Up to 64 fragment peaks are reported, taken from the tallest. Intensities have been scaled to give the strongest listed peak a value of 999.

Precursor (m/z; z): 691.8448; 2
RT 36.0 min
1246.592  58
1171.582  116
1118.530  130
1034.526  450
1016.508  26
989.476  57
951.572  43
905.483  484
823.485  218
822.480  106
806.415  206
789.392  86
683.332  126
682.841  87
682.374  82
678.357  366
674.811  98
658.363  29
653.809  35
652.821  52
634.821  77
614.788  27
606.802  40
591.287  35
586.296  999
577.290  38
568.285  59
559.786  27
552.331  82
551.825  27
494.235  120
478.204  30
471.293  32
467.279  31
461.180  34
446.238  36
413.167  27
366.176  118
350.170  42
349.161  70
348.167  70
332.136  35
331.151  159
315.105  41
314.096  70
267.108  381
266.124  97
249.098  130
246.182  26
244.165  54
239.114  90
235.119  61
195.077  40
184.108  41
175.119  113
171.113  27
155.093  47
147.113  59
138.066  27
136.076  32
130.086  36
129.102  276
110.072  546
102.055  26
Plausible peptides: {"NPHEVQPAYATR": "99%"}
Modifications: none | Elemental formula: C60H91N19O19 | Monoisotopic mass: 1381.6739 Da | Bond coverage: 7 of 11 | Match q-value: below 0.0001 | Order taken from the database: P7-T11
Explained peaks: 586.296 = y10²⁺, 110.072 = imm. H, 905.483 = y8, 1034.526 = y9, 267.108 = internal HE, 678.357 = y6, 806.415 = y7, 331.151 = b3-H2O, 249.098 = internal HE-H2O, 683.332 = precursor-NH3²⁺, 494.235 = internal HEVQ, 366.176 = internal HEV, 1171.582 = y10, 175.119 = y1, 239.114 = internal HE-CO, 682.841 = precursor-H2O²⁺, 789.392 = y7-NH3, 634.821 = y11²⁺, 349.161 = b3, 348.167 = internal HEV-H2O, 235.119 = internal PH, 184.108 = a2, 195.077 = b2-NH3, 577.290 = y10-H2O²⁺, 591.287 = internal PHEVQ, 332.136 = b3-NH3, 461.180 = b4-NH3, 136.076 = imm. Y, 478.204 = b4, 102.055 = imm. E, 1016.508 = y9-H2O
Apparently also in the isolation window: HQEAEMAQNAVR (2+, m/z 692.32): 266.124 = b2, 658.363 = y6, 989.476 = y9, 1118.530 = y10, 1246.592 = y11

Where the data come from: Species in the dataset: Homo sapiens and Mus musculus. Digestion enzyme: trypsin. Analysis was carried out on Q Exactive.